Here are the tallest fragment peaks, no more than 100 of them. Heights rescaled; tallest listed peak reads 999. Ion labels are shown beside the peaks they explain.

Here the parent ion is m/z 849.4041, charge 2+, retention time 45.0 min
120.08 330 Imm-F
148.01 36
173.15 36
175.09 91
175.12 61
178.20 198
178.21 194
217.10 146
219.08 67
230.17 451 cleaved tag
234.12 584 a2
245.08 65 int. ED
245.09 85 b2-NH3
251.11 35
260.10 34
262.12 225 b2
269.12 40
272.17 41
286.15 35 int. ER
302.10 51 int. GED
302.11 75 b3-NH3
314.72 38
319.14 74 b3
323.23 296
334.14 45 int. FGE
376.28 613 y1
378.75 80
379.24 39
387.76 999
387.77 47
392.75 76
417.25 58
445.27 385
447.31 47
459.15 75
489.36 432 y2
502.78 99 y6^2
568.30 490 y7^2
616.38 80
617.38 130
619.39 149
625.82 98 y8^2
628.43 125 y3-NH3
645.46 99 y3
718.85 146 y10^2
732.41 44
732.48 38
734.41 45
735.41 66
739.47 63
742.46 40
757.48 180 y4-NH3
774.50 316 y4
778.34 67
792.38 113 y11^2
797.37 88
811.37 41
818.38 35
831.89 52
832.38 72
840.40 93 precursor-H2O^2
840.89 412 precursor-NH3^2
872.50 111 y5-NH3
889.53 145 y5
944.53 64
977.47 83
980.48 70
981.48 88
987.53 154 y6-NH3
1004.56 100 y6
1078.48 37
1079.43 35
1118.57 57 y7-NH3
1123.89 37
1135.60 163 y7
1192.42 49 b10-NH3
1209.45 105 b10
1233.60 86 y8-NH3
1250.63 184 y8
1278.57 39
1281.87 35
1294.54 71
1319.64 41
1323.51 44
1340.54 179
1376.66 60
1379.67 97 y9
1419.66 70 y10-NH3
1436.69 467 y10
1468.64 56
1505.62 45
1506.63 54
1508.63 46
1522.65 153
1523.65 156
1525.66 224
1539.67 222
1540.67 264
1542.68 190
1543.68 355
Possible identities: {"NFGEDMDDERLK(+229.16)": "firm"}
Mods: a TMT 6/10/11-plex tag on K12
Monoisotopic mass: 1696.7929 Da
Explained intensity: 51%
Bond coverage: 11 of 11
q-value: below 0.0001
Protein match: Polyadenylate-binding protein 1 (Pabpc1, P29341)
Protein positions: 197-208

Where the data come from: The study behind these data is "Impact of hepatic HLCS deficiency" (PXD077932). The sample was prepared from Mus musculus. The proteins had been digested by trypsin. These are HCD spectra acquired on Orbitrap Fusion Lumos.